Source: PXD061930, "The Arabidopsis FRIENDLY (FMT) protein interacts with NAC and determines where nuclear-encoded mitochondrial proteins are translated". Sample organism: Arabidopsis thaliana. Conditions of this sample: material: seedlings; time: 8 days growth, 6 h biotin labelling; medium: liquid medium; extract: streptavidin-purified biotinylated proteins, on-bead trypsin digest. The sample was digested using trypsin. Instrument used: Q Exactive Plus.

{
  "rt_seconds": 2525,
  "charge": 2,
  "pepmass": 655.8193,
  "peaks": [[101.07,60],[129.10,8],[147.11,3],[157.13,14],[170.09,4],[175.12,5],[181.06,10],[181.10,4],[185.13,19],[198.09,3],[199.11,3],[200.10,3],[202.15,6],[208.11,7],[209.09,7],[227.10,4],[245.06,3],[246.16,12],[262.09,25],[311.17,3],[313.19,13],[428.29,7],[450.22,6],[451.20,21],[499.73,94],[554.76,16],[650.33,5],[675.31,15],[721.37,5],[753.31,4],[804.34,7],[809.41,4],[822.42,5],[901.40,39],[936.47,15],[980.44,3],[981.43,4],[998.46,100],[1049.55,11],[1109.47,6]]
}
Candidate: LAQPPEGNEEAR (prob. 99%)
Modified residues: none | Formula: C54H87N17O21 | Theoretical neutral mass: 1309.6262 Da | Precursor error: -1.7 ppm | Backbone bonds with an ion: 7 of 11 | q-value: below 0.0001 | Order not shown by the fragments: L1-A2, G7-E10
Identified fragments: 101.07: imm(Q); 157.13: a2; 175.12: y1; 185.13: b2; 199.11: int PE-CO; 200.10: int AQ; 209.09: int PE-H2O; 227.10: int PE; 246.16: y2; 313.19: b3; 451.20: y8^2+; 499.73: y9^2+; 554.76: y10-H2O^2+; 675.31: y6; 804.34: y7; 901.40: y8; 980.44: y9-H2O; 981.43: y9-NH3; 998.46: y9